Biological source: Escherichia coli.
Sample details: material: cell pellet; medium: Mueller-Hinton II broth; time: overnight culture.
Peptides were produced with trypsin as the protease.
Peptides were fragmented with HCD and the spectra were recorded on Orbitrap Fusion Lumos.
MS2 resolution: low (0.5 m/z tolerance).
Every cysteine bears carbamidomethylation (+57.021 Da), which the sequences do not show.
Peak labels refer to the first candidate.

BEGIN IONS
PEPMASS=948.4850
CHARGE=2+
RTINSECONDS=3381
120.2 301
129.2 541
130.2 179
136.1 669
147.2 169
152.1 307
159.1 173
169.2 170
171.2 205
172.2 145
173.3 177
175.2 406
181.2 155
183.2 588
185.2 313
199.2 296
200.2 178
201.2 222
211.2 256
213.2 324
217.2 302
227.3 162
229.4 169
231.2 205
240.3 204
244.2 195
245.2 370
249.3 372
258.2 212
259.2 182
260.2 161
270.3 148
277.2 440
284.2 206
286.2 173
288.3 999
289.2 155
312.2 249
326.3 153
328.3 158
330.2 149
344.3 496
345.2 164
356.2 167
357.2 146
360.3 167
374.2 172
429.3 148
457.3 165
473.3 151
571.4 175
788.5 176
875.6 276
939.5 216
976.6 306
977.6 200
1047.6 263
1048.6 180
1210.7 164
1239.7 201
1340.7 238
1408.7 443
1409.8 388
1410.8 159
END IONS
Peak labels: 120.2 is F immonium, 136.1 is Y immonium, 175.2 is y1, 249.3 is a2, 270.3 is y2-H2O, 277.2 is b2, 288.3 is y2, 356.2 is b3-H2O, 374.2 is b3, 788.5 is y8, 875.6 is y9, 976.6 is y10, 977.6 is y10 isotope, 1047.6 is y11, 1048.6 is y11 isotope, 1210.7 is y12, 1408.7 is y14, 1409.8 is y14 isotope
ID: EFPLPTYATSGSAGLDLR at M+1
Reliability: high
Molecular formula: C85H131N21O28
Monoisotopic mass: 1893.9472 Da
Intensity explained: 37%
Bond coverage: 10 of 17